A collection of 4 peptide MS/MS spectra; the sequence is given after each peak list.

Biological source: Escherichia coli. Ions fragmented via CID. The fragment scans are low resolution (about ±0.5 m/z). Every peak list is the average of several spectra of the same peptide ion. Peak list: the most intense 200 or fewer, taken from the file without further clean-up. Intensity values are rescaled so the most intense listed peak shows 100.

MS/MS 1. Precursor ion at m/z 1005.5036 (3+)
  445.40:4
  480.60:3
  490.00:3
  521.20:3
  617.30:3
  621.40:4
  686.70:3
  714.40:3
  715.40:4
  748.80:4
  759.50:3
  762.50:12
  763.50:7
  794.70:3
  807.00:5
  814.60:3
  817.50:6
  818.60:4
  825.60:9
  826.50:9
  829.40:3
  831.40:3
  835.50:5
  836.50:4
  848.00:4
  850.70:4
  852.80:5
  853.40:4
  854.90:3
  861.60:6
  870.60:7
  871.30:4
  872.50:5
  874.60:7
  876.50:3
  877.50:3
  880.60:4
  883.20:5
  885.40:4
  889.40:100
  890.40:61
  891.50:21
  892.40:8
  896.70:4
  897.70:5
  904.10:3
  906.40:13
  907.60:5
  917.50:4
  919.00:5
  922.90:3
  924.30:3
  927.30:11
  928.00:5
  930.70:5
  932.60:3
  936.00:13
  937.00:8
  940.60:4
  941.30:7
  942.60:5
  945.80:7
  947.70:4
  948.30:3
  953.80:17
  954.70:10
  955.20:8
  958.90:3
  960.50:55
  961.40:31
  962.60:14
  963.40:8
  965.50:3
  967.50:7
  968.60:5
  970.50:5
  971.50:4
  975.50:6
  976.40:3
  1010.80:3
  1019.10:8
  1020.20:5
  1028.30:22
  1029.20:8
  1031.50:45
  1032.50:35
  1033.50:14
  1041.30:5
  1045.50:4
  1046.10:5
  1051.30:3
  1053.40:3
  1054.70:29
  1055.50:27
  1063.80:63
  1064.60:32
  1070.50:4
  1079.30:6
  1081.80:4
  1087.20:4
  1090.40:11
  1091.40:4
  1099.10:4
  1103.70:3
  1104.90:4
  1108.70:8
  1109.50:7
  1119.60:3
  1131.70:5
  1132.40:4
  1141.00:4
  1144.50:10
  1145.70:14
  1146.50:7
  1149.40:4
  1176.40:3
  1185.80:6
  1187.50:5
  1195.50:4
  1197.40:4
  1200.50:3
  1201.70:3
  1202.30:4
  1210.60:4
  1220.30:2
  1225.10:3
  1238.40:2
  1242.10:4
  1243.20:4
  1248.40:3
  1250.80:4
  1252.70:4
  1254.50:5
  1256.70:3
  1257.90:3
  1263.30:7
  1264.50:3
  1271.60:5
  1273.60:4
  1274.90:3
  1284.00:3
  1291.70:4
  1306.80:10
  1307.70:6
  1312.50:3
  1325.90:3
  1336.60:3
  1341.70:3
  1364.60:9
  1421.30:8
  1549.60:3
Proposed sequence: GHISLITLASDPEMYNQLAAPM[Oxidation]LEDLR, 99%
Protein's organism: Escherichia coli | Residues the ladder does not order: G1-I6, T7-L8, S10-D11, P12-Q17, P21-E24, L26-R27
Peak labels:
ion	m/z
y7	889.40
b20 2+	1063.80
y7 isotope	890.40
y8	960.50
y9	1031.50
y9 isotope	1032.50
y8 isotope	961.40
b20-H2O 2+ or y18 2+	1054.70
b19 2+	1028.30
y16 2+	953.80
b17 2+	936.00
b9	906.40
b17-H2O 2+ or b17-NH3 2+	927.30
y19 2+	1090.40
y10	1144.50
b24 2+	1306.80
b25 2+	1364.60
b19-H2O 2+	1019.10
b11	1108.70
b11 isotope	1109.50
b8	835.50
b9 isotope	907.60
b6	621.40

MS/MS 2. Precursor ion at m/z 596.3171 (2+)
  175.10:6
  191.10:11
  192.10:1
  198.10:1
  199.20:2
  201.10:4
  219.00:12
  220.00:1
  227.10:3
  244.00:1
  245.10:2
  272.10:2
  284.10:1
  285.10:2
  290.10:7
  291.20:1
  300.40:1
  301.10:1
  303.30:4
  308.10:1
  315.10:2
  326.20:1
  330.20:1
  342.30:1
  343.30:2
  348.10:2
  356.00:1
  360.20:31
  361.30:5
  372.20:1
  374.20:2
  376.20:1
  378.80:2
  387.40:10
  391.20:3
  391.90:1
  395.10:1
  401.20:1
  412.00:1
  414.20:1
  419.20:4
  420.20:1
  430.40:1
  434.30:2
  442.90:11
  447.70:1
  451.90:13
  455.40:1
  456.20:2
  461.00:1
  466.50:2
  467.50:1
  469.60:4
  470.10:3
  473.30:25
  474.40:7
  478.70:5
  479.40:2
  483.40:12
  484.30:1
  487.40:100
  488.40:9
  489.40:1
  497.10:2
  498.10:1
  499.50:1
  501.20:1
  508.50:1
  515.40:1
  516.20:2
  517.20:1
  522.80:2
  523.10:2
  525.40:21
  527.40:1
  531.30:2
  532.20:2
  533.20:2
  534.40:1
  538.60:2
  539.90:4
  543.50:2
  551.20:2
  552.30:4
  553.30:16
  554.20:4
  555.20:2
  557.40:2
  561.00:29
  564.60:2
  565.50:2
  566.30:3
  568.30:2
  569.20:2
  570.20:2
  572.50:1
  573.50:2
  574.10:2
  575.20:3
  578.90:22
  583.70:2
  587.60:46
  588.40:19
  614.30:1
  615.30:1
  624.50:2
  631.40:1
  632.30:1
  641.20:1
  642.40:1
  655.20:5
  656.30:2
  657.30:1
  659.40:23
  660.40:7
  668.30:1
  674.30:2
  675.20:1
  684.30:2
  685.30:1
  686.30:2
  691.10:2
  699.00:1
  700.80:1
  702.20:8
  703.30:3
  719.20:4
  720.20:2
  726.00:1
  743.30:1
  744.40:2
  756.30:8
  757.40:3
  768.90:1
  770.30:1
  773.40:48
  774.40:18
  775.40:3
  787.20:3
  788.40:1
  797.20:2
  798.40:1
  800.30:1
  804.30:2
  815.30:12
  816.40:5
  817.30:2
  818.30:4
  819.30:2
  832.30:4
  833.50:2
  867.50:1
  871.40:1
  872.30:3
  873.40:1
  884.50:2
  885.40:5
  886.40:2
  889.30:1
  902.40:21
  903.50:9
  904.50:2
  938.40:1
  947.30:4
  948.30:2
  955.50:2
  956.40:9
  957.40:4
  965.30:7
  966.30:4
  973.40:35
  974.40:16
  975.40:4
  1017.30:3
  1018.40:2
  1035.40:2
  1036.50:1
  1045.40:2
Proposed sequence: AFAENWLGKR, 99%
Protein's organism: Escherichia coli | Residues the ladder does not order: none
Peak labels:
ion	m/z
y8 2+	487.40
y6	773.40
p-H2O 2+	587.60
y8	973.40
y3	360.20
y9 2+	561.00
y4	473.30
y5	659.40
y7	902.40
y6 isotope	774.40
y8 isotope	974.40
y7 2+	451.90
b2	219.00
b7-NH3	815.30
y7-H2O 2+	442.90
a2	191.10
y6 2+	387.40
y8-NH3	956.40
y7 isotope	903.50
b6-NH3	702.20
y4 isotope	474.40
y5 isotope	660.40
b3	290.10
y1	175.10
y3 isotope	361.30
y7-NH3	885.40
b7-NH3 isotope	816.40
b6	719.20
b7	832.30
y8-NH3 isotope	957.40
b2-H2O	201.10
b4	419.20
y2	303.30
b6-NH3 isotope	703.30
a4	391.20
b8-NH3	872.30
b5-NH3	516.20
b5	533.20
y7-NH3 isotope	886.40
b6 isotope	720.20
b8-NH3 isotope	873.40
b4 isotope	420.20
b5-NH3 isotope	517.20

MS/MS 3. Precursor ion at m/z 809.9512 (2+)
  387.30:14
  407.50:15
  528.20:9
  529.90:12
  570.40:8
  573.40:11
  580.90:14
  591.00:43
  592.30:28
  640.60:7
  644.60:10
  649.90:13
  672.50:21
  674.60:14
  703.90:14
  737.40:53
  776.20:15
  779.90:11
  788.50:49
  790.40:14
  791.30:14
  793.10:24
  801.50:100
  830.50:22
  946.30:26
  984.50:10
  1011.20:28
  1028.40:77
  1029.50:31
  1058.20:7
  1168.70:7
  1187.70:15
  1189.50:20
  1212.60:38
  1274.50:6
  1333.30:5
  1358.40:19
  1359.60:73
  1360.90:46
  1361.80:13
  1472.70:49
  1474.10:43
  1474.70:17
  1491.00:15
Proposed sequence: FLGNLERPTPSFLK, 99%
Protein's organism: Escherichia coli | Residues the ladder does not order: F1-N4, L5-R7, P8-T9, P10-S11
Peak labels:
ion	m/z
b9	1028.40
b12	1359.60
b13	1472.70
y5	591.00
b11	1212.60
b9 isotope	1029.50
b7	830.50
y10	1187.70
y5-H2O	573.40
b5-NH3	528.20

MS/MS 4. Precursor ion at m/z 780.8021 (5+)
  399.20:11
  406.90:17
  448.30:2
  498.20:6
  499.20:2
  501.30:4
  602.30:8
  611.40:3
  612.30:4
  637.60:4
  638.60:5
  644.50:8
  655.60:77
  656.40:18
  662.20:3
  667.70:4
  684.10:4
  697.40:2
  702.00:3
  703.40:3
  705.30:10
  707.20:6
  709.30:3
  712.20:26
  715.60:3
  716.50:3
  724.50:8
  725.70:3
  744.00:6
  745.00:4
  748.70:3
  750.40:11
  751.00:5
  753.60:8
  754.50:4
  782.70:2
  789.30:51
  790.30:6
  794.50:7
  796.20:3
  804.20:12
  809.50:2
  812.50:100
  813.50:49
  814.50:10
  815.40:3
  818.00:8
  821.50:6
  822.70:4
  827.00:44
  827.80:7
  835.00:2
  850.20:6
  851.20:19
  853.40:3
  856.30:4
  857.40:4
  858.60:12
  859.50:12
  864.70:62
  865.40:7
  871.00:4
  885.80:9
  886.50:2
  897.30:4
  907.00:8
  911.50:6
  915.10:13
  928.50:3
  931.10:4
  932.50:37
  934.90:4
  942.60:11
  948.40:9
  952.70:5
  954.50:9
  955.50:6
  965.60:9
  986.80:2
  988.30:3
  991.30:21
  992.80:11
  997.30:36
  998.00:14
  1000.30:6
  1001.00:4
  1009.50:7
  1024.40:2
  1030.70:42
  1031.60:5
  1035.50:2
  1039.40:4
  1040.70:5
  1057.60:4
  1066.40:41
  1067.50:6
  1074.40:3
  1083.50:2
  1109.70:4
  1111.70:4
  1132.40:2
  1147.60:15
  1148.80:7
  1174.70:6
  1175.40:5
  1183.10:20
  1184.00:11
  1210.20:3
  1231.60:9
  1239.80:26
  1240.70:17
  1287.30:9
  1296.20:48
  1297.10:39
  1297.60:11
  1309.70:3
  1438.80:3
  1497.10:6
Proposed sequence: FAGDLFHTRPLEEEADTSNYALIPTAEVPLTNLVR, 99%
Protein's organism: Escherichia coli | Residues the ladder does not order: F1-D16, P24-T25, P29-L30, N32-R35
Peak labels:
ion	m/z
y7	812.50
y12 2+	655.60
b23 3+	864.70
b21 3+	789.30
y7 isotope	813.50
b23 2+	1296.20
b22 3+	827.00
b19 2+	1066.40
b27 3+	997.30
b22 2+	1239.80
y13 2+	712.20
b21 2+	1183.10
y7 2+	406.90
b20 2+	1147.60
b16 2+	915.10
y15 2+	804.20
y17 2+	942.60
b17 2+	965.60
y16 2+	885.80
b26 3+	954.50
b23-H2O 2+	1287.30
y5	602.30
y7-H2O	794.50
y8	911.50
y9	1040.70
y10	1111.70
y4	501.30
y12	1309.70
y6-H2O	697.40